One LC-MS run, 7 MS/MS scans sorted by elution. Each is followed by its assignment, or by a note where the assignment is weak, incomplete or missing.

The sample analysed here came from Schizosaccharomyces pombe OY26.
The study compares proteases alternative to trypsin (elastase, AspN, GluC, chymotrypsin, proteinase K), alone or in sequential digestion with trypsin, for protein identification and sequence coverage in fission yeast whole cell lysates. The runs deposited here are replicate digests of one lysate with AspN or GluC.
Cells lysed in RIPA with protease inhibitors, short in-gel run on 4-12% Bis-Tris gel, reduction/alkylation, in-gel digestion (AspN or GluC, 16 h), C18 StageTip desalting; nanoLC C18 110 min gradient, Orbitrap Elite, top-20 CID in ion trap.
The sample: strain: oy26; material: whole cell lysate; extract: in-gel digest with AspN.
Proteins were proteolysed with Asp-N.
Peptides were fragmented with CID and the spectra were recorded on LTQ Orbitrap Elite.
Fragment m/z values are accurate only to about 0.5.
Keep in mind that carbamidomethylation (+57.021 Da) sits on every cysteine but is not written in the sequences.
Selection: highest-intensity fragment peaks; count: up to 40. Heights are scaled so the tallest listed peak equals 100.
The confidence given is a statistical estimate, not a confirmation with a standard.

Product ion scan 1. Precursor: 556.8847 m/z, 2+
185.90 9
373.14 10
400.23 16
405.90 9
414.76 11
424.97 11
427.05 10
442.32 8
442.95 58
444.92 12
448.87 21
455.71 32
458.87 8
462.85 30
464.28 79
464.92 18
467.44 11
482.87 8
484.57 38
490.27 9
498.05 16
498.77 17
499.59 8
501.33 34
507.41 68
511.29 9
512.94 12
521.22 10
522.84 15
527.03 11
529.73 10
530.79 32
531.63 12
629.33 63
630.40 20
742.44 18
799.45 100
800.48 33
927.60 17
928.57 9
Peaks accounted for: y(7) at 799.45 | y(8)(2+) at 464.28 | y(5) at 629.33 | y(4) at 501.33 | y(7)+i at 800.48 | b(8)(2+) at 448.87 | y(5)+i at 630.40 | y(6) at 742.44 | y(8) at 927.60 | y(7)(2+) at 400.23 | y(3) at 373.14 | y(8)+i at 928.57
Potential peptides:
1. GKKGIKKRVV (99%)
PTMs: none
Elemental formula: C50H97N17O11
Peptide ends: one end was not made by the enzyme

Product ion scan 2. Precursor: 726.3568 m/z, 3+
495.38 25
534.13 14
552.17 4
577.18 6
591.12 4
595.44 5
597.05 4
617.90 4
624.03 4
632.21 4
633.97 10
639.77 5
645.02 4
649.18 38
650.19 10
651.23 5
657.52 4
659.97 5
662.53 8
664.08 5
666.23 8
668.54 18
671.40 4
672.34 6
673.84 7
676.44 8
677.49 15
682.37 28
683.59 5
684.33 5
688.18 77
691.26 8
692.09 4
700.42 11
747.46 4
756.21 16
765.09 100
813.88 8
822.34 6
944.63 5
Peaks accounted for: y(13)(2+) at 765.09 | y(17)(3+) or b(6)-H2O at 688.18 | b(5) at 649.18 | y(8)(2+) at 495.38 | b(17)(3+) at 677.49 | b(4) at 534.13 | b(5)+i at 650.19 | y(11)(2+) at 672.34 | y(10)(2+) at 624.03
Potential peptides:
1. DRMMN[+0.9840]GKPKESRNQRSIE (85%)
PTMs: deamidation on N5
Elemental formula: C86H149N31O31S2

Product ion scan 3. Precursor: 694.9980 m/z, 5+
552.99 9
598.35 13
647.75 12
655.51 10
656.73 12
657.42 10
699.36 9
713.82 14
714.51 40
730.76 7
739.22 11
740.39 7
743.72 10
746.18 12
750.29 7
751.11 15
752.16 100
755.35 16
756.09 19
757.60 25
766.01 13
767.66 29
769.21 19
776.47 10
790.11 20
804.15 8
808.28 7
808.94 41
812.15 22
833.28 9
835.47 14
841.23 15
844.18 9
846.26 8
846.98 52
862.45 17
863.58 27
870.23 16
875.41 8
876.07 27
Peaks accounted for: y(20)(3+) at 752.16 | y(23)(3+) at 846.98 | y(22)(3+) at 808.94 | y(19)(3+) at 714.51 | y(15)(2+) at 863.58 | b(6) at 699.36 | b(7) at 846.26
Potential peptides:
1. DRIEANFSN[+0.9840]GLLTVTLPKVEKSQTKKQIAIK (70%)
2. DRIEAN[+0.9840]FSNGLLTVTLPKVEKSQTKKQIAIK (5%)
These differ only in where the modification sits.

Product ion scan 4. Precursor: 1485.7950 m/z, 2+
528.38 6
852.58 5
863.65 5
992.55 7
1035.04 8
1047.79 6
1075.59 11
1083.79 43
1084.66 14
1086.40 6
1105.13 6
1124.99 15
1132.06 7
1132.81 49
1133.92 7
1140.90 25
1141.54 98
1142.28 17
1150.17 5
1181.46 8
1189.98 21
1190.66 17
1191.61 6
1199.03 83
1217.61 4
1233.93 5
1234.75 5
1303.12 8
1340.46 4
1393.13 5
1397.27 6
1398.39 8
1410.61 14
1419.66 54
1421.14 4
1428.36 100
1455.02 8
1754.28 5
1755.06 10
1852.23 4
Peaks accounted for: b(21)(2+) at 1141.54 | b(22)(2+) at 1199.03 | b(20)(2+) at 1083.79 | b(16) at 1755.06 | b(19)(2+) at 1035.04 | b(5) at 528.38 | b(12) at 1234.75 | a(9) at 852.58 | b(9)-NH3 at 863.65 | b(12)-NH3 at 1217.61
Potential peptides:
1. DAANRPALAKLLRYNSLNSPDDLISLE as its M+1 isotope (80%)
2. HNVRRVTIVGGRINKSAYPSYYTYR (5%)
More than one sequence is compatible with the scan.

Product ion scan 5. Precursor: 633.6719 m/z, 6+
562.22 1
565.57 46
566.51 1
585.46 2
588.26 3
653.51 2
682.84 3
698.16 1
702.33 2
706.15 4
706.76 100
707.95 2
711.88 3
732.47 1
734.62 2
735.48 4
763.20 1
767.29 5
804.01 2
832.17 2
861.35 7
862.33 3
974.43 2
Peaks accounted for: b(7) at 861.35 | b(7)+i at 862.33
Potential peptides:
1. DQVEIFEIPDSTEWSVRFKRGTSMLIPKALRF as its M+1 isotope (60%)

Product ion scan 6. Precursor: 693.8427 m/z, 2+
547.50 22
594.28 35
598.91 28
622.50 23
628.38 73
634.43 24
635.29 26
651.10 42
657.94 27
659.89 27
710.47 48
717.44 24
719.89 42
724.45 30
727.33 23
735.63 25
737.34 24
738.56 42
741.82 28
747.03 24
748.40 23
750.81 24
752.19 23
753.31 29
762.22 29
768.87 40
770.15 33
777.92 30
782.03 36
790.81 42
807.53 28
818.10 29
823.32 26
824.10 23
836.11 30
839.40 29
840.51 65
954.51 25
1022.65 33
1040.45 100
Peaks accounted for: b(9) at 1040.45 | b(7) at 840.51 | y(6) at 710.47 | y(8)-H2O at 954.51 | y(5) at 547.50
Potential peptides:
1. TALEDFYTVNTL (75%)

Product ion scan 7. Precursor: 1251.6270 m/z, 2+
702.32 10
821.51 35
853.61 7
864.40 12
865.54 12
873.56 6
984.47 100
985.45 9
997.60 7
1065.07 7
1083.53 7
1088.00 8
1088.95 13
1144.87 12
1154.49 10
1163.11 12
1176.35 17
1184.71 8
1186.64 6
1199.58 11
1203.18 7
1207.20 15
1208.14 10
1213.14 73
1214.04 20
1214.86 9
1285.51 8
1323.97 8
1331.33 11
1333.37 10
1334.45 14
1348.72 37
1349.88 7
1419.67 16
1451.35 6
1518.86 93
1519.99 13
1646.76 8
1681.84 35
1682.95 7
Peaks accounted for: y(8) at 984.47 | b(14) at 1518.86 | b(12) at 1348.72 | y(7) at 821.51 | b(15) at 1681.84 | b(13) at 1419.67 | b(14)+i at 1519.99 | y(10) at 1154.49 | y(8)+i at 985.45 | b(11)-NH3 at 1184.71 | y(9) at 1083.53 | b(12)+i at 1349.88 | b(15)+i at 1682.95 | b(8) at 873.56
Potential peptides:
1. [+26.0157]-DEPSAALYLTNFAVYPTVTQYL (35%)